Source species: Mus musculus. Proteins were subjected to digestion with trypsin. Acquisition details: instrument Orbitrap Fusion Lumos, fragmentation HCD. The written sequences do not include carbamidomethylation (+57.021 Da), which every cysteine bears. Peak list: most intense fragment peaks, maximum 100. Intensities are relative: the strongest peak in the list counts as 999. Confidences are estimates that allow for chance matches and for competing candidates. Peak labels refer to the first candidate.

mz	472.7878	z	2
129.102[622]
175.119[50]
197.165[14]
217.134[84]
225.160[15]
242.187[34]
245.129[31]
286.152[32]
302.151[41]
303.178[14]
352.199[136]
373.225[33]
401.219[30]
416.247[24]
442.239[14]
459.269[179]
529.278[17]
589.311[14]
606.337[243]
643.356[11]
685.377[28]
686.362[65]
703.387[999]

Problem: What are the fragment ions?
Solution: 175.119 is y1 +R | 303.178 is y2 +Q | 459.269 is y4 +GV | 606.337 is y5 +F | 703.387 is y6 +P | 352.199 is y6 2+ | 416.247 is y7 2+ +K | 242.187 is b2 +LK | 286.152 is y2-NH3 | 442.239 is y4-NH3 | 589.311 is y5-NH3 | 686.362 is y6-NH3 | 225.160 is b2-NH3 | 217.134 is int PF-CO | 245.129 is int PF | 302.151 is int PFG | 373.225 is int KPF | 401.219 is int PFGV | 529.278 is int PFGVQ

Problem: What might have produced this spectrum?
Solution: LKPFGVQR
Certainty: 99%
Close rivals: none in contention

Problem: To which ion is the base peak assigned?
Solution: That peak, m/z 703.387, is y6: the last 6 residues (PFGVQR), charge 1+.

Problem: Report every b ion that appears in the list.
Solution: b2.

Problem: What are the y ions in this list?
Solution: y1, y2, y4, y5, y6 and y7.

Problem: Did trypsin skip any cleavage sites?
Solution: Missed sites: 0.